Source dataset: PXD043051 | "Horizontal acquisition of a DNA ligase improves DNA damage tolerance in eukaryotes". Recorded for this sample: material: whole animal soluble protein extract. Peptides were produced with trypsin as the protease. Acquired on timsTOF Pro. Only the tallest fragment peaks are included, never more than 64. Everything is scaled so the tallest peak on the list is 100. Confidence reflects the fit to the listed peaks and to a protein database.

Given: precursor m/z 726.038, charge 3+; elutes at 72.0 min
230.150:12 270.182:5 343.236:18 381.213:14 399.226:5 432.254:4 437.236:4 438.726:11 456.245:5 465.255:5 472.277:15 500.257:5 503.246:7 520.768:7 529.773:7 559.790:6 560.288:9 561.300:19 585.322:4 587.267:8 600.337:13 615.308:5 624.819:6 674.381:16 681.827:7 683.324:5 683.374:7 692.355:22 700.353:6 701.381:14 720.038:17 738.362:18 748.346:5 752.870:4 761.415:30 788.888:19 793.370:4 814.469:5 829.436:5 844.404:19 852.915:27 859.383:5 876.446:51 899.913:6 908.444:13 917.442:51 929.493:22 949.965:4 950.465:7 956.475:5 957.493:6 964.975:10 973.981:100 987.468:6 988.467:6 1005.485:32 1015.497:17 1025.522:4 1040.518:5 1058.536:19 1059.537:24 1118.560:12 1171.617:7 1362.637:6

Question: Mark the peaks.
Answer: 432.254 (y3 +REK); 561.300 (y4 +E); 674.381 (y5 +L); 761.415 (y6 +S); 381.213 (y6^2); 876.446 (y7 +D); 438.726 (y7^2); 1005.485 (y8 +E); 503.246 (y8^2); 1118.560 (y9 +L); 559.790 (y9^2); 1362.637 (y11 +DE); 681.827 (y11^2); 738.362 (y12^2 +L); 788.888 (y13^2 +T); 852.915 (y14^2 +Q); 917.442 (y15^2 +E); 973.981 (y16^2 +L); 692.355 (y17^3 +K); 230.150 (b2 +TK); 343.236 (b3 +L); 472.277 (b4 +E); 600.337 (b5 +Q); 701.381 (b6 +T); 814.469 (b7 +L); 929.493 (b8 +D); 465.255 (b8^2); 1058.536 (b9 +E); 529.773 (b9^2); 1171.617 (b10 +L); 1015.497 (b17^2); 987.468 (y8-H2O); 988.467 (y8-NH3); 615.308 (y10-H2O^2); 844.404 (y14-NH3^2); 908.444 (y15-H2O^2); 964.975 (y16-H2O^2); 683.374 (b6-H2O); 399.226 (b7-NH3^2); 456.245 (b8-H2O^2); 1040.518 (b9-H2O); 520.768 (b9-H2O^2); 720.038 (precursor-H2O^3); 1059.537 (b9 iso1)

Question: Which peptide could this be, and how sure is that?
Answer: TKLEQTLDELEDSLEREK (confidence 99%)